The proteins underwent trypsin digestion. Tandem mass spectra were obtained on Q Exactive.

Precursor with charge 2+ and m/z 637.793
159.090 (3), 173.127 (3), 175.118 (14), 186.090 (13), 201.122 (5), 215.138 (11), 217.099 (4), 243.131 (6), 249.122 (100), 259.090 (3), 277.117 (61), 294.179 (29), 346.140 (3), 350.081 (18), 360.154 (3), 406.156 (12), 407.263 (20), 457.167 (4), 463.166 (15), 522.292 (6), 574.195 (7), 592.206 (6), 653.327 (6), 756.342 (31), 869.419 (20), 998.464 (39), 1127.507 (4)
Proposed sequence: FEELCMDLFK
Match confidence: 99%
Mods: none | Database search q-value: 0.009 | Neutral mass: 1273.571 Da | Stretches of unproven order: F9-K10
Matched peaks:
  249.122 a2
  277.117 b2
  998.464 y8
  756.342 y6
  294.179 y2
  407.263 y3
  869.419 y7
  350.081 CMD internal
  463.166 LCMD internal
  406.156 b3
  215.138 EL-CO internal
  243.131 EL internal
  522.292 y4
  653.327 y5
  1127.507 y9
  217.099 LC internal
  360.154 MDL internal
  346.140 ELC internal
  259.090 EE internal